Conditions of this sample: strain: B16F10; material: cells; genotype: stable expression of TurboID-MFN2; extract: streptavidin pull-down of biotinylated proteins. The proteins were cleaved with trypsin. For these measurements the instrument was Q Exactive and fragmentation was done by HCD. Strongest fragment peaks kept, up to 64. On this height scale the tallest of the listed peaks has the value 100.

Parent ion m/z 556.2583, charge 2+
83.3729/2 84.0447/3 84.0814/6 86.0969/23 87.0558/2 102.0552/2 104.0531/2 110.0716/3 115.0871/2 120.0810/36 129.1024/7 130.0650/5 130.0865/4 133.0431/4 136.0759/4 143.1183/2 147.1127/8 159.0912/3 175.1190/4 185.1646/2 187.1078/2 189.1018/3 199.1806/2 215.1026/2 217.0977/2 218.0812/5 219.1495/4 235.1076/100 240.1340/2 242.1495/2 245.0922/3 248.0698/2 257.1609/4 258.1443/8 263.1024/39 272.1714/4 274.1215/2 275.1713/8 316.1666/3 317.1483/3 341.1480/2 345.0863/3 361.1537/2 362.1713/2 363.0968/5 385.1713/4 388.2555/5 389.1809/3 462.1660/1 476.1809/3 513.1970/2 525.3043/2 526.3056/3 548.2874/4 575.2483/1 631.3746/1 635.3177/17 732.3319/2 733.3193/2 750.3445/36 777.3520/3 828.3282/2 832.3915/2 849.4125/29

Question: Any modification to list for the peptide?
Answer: Yes. The peptide carries the following: deamidation on N1 and carbamidomethylation on C6.

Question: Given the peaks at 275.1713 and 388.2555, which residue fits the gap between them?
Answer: Gap of 113.0842 observed, consistent with residue mass 113.0841 for leucine or isoleucine (L/I).

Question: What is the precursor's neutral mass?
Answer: Taking the proton mass 1.00728 off the m/z and then multiplying by 2 gives 1110.502 Da.

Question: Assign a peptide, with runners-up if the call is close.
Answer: N[+0.9840]FVDSC[+57.0215]LQK (0.98)

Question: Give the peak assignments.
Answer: y1 147.1127, y2 275.1713, y3 388.2555, y4 548.2874, y5 635.3177, y6 750.3445, y7 849.4125, b2 263.1024, b3 362.1713, y1-H2O 129.1024, y1-NH3 130.0865, y2-H2O 257.1609, y2-NH3 258.1443, y6-H2O 732.3319, y6-NH3 733.3193, y7-NH3 832.3915, b2-H2O 245.0922, a2 235.1076, internal VD-CO 187.1078, internal VD 215.1026, internal LQ 242.1495, internal SC[+57.0215] 248.0698, internal C[+57.0215]L 274.1215, internal DSC[+57.0215]-H2O 345.0863, internal SC[+57.0215]L 361.1537, internal DSC[+57.0215] 363.0968, internal VDSC[+57.0215] 462.1660, internal DSC[+57.0215]L 476.1809, imm Q-NH3 84.0447, imm K-NH3 84.0814, imm L/I 86.0969, imm F 120.0810, imm C(cam) 133.0431

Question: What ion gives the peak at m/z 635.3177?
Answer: The peak at m/z 635.3177 is assigned to y5, which represents the last 5 residues (SCLQK), charge 1+.

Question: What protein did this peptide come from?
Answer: Serine/threonine-protein kinase TAO1 (Taok1, Q5F2E8), residues 256 to 264 (other genes whose proteins hold it: 1).